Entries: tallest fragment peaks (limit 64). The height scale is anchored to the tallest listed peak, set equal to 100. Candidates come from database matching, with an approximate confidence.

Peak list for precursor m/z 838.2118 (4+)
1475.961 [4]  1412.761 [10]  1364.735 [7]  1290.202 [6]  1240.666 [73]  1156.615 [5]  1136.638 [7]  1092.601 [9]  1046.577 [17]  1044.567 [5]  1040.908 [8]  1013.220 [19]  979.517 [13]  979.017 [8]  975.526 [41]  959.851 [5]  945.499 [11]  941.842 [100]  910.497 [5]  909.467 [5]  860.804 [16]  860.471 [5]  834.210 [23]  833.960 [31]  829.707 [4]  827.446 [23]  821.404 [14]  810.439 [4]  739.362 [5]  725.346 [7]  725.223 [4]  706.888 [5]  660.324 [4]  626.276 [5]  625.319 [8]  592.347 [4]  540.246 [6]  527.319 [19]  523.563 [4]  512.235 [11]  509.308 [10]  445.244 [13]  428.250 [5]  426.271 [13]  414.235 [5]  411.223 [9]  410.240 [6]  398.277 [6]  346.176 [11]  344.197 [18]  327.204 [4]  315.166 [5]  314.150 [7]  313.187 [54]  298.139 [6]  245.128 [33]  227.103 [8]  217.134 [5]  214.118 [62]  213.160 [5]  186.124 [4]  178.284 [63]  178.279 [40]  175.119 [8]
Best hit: VNVLTPFVPAELIGEDKIEQLVLEEVKGDR
Confidence in the match: high
Alternatives: none in contention
Precursor error: +0.0 ppm
Bonds covered: 11 of 29
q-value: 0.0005
Protein match: Ferredoxin--NADP reductase 2 (yumC, O05268)
Species: Bacillus subtilis
Observed mass: 3348.818 Da
Interpreted peaks:
ion	m/z
y1	175.119
a2	186.124
internal-VL	213.160
b2	214.118
internal-PF-CO	217.134
internal-PF	245.128
internal-PAE	298.139
b3	313.187
internal-NVL	327.204
internal-PFV	344.197
internal-TPF	346.176
a4	398.277
internal-PAEL	411.223
internal-EVKG	414.235
b4	426.271
internal-NVLT	428.250
internal-TPFV	445.244
b5-H2O	509.308
b5	527.319
y22+++	827.446
precursor-NH3++++	833.960
precursor-NH3++++ M+1	834.210
y23+++	860.471
y23+++ M+1	860.804
y25+++	941.842
y8	945.499
y26+++	975.526
y17++	979.017
y17++ M+1	979.517
y27+++	1013.220
y9	1044.567
y20++	1156.615
y22++	1240.666
y23++	1290.202

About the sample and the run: The sample material stems from Bacillus subtilis subsp. subtilis str. 168. In-cell crosslinking mass spectrometry with the cleavable crosslinker DSSO was used to map protein-protein interactions in Bacillus subtilis. For this dataset the soluble proteome of crosslinked cells was separated by protein size exclusion chromatography into pools, each digested, with crosslinked peptides enriched and fractionated by cation exchange and peptide size exclusion chromatography before LC-MS; results were used to validate AlphaFold-Multimer models. Sample details: strain: 168; material: cells, soluble proteome; treatment: in-cell crosslinking with DSSO; extract: crosslinked peptides enriched by cation exchange and size exclusion chromatography. The protease used was trypsin. Instrument: Orbitrap Fusion Lumos.